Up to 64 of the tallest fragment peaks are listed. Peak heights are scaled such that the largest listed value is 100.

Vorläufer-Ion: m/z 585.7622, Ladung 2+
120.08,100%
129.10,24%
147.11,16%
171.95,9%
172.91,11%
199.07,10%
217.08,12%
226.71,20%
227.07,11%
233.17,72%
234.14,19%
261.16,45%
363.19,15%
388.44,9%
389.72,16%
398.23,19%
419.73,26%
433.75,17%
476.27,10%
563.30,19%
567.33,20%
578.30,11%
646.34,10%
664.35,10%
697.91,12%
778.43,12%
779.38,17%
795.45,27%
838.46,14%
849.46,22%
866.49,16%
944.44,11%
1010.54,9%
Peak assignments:
* 147.11 = y1 +K
* 234.14 = y2 +S
* 363.19 = y3 +E
* 476.27 = y4 +I
* 563.30 = y5 +S
* 664.35 = y6 +T
* 779.38 = y7 +D
* 129.10 = y1-H2O
* 646.34 = y6-H2O
* 227.07 = b2-H2O
* 217.08 = a2
* 120.08 = imm. F
Sequence: EDFDTSIESK
Confidence: 99%
PTMs: none
Formula: C49H75N11O22
Monoisotopic mass: 1169.5088 Da
Precursor mass error: +0.9 ppm
Matched intensity: 39%
Bonds covered: 7 of 9
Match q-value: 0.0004
Protein: Bromodomain adjacent to zinc finger domain protein 1A (BAZ1A, Q9NRL2)
Residues: 709-718
Observed mass: 1169.510 Da
Order not shown by the fragments: E1-F3

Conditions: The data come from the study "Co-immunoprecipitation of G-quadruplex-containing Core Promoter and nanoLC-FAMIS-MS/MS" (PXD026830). Species of origin: Homo sapiens. The sample: strain: HEK293T; material: nuclear extract; extract: pull-down with biotinylated G4-containing core promoter DNA; treatment: TMPyP4; dose: 20 µM. The proteins were cleaved with trypsin. Note that the data were acquired on Orbitrap Exploris 480 with HCD fragmentation.